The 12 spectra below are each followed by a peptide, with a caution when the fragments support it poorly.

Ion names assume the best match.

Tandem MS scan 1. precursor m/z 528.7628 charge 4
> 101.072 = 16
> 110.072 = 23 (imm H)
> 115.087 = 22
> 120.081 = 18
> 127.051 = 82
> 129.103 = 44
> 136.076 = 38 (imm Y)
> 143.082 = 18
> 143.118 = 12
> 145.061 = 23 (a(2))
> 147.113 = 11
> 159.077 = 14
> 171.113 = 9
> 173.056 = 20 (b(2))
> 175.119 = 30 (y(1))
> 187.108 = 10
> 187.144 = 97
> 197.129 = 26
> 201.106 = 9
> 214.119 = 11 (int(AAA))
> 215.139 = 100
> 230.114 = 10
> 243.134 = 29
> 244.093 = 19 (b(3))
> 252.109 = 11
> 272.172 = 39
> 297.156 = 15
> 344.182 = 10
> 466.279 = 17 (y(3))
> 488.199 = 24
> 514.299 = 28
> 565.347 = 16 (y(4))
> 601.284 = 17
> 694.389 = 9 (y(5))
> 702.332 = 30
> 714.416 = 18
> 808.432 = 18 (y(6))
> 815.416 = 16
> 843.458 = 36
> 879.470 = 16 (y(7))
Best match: GDAVNHPTPMAAAANEVYKR
Conf.: 90%
Theoretical neutral mass: 2111.0218 Da; Source protein: Cytokine-like nuclear factor N-PAC (Glyr1, Q922P9); Organism: Mus musculus; Residues the ladder does not order: G1-D2, V4-A13, Y18-K19

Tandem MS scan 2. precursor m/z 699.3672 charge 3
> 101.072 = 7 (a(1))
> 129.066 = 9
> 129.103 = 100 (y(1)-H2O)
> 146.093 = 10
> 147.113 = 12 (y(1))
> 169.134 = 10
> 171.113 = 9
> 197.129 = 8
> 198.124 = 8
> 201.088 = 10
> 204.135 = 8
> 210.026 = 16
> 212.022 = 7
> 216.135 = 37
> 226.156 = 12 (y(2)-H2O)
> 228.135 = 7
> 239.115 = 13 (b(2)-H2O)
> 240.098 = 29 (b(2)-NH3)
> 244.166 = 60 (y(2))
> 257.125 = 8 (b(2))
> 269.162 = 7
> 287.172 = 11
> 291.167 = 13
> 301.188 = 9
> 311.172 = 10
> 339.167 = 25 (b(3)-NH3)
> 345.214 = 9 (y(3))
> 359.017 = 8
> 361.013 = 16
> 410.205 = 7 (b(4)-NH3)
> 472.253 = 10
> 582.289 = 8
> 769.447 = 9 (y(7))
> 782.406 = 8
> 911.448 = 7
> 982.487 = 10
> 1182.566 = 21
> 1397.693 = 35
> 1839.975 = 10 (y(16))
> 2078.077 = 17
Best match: QQVAEAEKK[+57.0215]EEPVEVTPK
Conf.: 10%
Could also be: QQVAEAEK[+57.0215]KEEPVEVTPK (10%); QQVAEAEKKEE[+57.0215]PVEVTPK (5%); QQVAEAEKKE[+57.0215]EPVEVTPK (5%)
Too few site-determining ions to place the modification firmly.

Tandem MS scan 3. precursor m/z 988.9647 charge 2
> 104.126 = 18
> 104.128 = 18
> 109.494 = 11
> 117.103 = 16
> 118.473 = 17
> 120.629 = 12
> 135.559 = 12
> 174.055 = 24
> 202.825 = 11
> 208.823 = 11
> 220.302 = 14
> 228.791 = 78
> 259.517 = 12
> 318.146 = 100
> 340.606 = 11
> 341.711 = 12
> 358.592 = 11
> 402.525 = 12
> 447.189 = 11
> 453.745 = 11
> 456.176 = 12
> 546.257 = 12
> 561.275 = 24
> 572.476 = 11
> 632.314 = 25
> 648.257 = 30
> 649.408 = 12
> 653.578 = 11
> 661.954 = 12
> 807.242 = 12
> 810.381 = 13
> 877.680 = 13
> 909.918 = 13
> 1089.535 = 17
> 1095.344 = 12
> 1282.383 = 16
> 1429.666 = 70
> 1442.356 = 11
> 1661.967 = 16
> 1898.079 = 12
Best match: no peptide assigned

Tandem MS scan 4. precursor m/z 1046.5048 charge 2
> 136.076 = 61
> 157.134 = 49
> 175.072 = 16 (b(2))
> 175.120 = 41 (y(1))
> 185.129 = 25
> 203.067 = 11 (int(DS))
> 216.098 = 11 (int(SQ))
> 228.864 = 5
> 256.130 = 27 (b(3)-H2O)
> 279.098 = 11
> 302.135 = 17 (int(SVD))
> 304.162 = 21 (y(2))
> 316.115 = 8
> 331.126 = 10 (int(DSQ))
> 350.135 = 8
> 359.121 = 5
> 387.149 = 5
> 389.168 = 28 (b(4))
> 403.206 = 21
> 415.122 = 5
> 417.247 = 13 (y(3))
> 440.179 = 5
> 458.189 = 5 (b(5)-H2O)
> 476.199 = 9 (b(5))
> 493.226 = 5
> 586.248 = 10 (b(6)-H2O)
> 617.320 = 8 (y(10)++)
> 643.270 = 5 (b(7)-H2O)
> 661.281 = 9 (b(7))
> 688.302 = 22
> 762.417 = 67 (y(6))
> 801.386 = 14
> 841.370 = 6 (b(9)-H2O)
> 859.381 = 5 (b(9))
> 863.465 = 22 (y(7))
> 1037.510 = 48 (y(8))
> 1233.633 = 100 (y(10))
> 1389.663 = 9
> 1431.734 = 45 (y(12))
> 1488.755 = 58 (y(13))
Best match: SSVDSQGPTPVC[+71.0371]TPTFLER
Conf.: 75%

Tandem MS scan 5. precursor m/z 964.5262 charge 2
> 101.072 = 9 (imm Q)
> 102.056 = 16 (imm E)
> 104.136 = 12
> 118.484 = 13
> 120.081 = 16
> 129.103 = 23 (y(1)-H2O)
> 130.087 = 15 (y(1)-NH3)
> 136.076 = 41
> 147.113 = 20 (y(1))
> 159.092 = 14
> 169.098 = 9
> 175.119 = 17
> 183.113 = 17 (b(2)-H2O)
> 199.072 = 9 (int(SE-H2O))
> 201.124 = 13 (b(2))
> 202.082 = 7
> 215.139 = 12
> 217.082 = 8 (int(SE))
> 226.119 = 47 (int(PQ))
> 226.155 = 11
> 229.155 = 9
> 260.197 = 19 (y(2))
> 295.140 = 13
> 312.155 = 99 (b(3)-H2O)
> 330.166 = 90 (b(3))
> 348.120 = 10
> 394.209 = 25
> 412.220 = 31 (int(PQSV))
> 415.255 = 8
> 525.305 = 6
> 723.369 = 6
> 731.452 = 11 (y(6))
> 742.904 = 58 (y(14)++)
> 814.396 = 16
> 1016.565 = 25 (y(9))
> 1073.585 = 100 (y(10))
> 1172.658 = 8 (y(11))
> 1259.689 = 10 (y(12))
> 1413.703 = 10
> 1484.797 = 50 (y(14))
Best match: ISELPQSVGPGMC[+57.0215]VLVLK with an M+1 precursor
Conf.: 99%
Theoretical neutral mass: 1926.0318 Da; Source protein: Scm-like with four MBT domains protein 2 (Sfmbt2, Q5DTW2); Organism: Mus musculus; Residues the ladder does not order: I1-S2, P5-Q6, P10-M12, C13-V16

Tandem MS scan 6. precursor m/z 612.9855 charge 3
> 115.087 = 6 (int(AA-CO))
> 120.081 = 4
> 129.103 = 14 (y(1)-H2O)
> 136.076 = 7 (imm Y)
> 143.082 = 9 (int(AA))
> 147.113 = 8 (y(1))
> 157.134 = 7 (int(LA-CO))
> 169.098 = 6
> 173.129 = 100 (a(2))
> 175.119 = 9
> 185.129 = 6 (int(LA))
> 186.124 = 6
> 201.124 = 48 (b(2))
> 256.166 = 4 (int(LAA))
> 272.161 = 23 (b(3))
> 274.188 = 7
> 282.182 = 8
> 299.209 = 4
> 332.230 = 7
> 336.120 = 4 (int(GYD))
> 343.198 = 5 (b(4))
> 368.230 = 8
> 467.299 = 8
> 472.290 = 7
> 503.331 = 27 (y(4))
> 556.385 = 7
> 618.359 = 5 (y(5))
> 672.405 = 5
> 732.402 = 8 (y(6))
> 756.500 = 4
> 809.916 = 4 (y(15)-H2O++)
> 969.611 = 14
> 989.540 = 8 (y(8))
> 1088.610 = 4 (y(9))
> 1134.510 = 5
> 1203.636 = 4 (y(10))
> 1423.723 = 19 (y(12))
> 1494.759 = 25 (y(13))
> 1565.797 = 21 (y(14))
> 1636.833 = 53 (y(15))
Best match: SLAAAGYDVEKNN[+0.9840]SRIK
Conf.: 98%
Theoretical neutral mass: 1835.9377 Da; Source protein: Histone H1.1 (H1-1, P43275); Organism: Mus musculus; Residues the ladder does not order: S1-L2, G6-Y7, E10-K11, S14-I16

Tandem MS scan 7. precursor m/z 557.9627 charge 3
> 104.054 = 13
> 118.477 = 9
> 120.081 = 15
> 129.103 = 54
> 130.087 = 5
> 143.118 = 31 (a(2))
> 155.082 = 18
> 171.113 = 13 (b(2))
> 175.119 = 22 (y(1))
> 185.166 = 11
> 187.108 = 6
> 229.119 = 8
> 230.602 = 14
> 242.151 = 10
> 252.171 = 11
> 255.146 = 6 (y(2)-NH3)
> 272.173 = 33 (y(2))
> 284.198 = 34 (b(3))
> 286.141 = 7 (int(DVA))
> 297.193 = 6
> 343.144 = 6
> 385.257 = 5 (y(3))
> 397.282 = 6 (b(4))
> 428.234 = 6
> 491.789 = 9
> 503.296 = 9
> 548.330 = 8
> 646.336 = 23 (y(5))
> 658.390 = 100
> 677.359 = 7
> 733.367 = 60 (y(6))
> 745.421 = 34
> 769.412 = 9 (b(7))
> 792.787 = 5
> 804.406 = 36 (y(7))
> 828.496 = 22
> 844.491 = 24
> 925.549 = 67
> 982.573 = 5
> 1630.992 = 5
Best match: LGLIQEDVASSC[+71.0371]IPR
Conf.: 75%

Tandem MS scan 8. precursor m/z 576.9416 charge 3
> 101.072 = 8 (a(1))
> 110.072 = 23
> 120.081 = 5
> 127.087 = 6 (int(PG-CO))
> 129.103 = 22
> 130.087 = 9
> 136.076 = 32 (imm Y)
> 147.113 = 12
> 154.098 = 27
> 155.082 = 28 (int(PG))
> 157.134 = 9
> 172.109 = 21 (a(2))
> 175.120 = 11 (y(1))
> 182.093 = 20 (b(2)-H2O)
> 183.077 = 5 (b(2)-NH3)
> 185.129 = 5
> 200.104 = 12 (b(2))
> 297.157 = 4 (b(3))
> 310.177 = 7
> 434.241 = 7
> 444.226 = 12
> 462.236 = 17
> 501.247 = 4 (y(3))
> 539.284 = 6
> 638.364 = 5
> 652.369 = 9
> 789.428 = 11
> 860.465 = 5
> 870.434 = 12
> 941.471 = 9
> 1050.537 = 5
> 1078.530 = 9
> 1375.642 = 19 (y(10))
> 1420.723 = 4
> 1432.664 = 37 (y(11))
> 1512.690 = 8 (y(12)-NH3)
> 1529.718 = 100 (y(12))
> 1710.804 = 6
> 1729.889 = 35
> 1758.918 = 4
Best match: QAPGPARD[+57.0215]YSQYYR
Conf.: 35%

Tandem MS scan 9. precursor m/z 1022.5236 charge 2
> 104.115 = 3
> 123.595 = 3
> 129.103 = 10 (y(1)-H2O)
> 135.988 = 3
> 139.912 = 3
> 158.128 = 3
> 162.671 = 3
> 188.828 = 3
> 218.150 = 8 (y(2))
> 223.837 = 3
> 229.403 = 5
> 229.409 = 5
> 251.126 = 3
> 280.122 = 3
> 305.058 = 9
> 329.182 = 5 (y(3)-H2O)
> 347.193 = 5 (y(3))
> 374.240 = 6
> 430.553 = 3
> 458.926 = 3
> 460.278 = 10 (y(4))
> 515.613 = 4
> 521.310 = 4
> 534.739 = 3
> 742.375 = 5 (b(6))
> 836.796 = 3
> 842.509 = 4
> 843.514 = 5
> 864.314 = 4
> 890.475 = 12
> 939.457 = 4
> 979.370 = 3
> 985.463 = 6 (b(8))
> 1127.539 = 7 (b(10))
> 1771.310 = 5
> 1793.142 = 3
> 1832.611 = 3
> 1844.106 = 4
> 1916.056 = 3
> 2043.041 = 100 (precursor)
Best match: LDELRDQDAAKAQELEAK with an M+1 precursor
Conf.: 90%
Theoretical neutral mass: 2042.0280 Da; Source protein: Surfeit locus protein 6 (Surf6, P70279); Organism: Mus musculus; Residues the ladder does not order: L1-D6, Q7-D8, K11-E14, A17-K18

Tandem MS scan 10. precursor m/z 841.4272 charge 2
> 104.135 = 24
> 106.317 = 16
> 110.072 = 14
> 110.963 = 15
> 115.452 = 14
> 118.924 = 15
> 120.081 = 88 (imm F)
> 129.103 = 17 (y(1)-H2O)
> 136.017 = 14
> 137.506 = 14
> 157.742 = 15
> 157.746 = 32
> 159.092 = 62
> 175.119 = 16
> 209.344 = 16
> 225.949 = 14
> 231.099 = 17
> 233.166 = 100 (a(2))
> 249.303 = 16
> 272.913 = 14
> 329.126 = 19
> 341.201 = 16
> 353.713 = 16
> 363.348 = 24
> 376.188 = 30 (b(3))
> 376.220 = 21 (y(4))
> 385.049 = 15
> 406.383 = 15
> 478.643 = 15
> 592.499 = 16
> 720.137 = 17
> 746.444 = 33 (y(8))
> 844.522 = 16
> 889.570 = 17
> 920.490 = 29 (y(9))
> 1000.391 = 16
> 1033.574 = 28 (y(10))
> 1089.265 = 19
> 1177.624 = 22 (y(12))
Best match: FLDEGSLC[+71.0371]GLSIAASK
Conf.: 40%

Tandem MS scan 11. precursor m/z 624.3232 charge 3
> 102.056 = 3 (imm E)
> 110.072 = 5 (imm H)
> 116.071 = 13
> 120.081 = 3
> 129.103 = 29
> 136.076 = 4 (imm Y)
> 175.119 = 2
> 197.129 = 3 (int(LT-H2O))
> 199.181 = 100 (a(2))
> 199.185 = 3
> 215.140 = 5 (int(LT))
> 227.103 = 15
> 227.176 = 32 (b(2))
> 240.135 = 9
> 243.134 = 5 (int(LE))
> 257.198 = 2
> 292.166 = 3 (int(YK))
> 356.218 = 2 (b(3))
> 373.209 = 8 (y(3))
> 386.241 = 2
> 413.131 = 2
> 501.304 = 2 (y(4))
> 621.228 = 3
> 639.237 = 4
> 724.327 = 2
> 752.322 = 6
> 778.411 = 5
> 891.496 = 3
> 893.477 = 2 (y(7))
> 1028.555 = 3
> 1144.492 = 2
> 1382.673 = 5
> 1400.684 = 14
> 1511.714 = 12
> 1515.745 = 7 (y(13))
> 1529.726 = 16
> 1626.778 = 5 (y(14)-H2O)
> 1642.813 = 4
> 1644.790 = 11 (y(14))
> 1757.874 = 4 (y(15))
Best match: LLEGEDAHLTQYKPKE
Conf.: 90%
Theoretical neutral mass: 1869.9472 Da; Source protein: Keratin, type I cytoskeletal 17 (Krt17, Q9QWL7); Organism: Mus musculus; Residues the ladder does not order: G4-L9, T10-Y12, P14-E16

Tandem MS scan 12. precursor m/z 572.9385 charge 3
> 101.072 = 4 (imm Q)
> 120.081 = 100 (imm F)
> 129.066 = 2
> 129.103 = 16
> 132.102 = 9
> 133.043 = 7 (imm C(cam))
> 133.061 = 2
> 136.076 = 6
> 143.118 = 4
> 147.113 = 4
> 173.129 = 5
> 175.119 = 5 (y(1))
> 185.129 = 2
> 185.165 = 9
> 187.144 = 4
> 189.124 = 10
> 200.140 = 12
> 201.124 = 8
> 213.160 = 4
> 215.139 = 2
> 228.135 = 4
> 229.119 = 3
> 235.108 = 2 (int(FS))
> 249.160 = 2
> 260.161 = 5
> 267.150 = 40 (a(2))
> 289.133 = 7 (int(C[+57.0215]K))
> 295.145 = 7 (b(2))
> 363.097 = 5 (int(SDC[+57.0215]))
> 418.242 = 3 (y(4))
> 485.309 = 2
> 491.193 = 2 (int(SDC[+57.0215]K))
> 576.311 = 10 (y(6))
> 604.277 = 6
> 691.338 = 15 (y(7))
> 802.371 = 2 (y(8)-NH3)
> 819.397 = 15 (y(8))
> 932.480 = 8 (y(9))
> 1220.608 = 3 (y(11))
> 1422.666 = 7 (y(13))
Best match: FFSDC[+57.0215]KIQN[+0.9840]GTSGVR
Conf.: 99%
Theoretical neutral mass: 1715.7937 Da; Source protein: Heterogeneous nuclear ribonucleoprotein H2 (Hnrnph2, P70333); Organism: Mus musculus; Residues the ladder does not order: S3-D4, C5-K6, G10-T11, S12-V14

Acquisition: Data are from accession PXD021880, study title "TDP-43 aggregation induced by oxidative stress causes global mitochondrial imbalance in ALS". Species sampled: Mus musculus. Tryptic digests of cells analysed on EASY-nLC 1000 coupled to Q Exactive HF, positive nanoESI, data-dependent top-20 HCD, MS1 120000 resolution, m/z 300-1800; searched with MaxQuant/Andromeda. The peptides result from digestion with trypsin. MS/MS acquired on Q Exactive HF. The software merged each recognised isotope cluster into one peak at charge 1.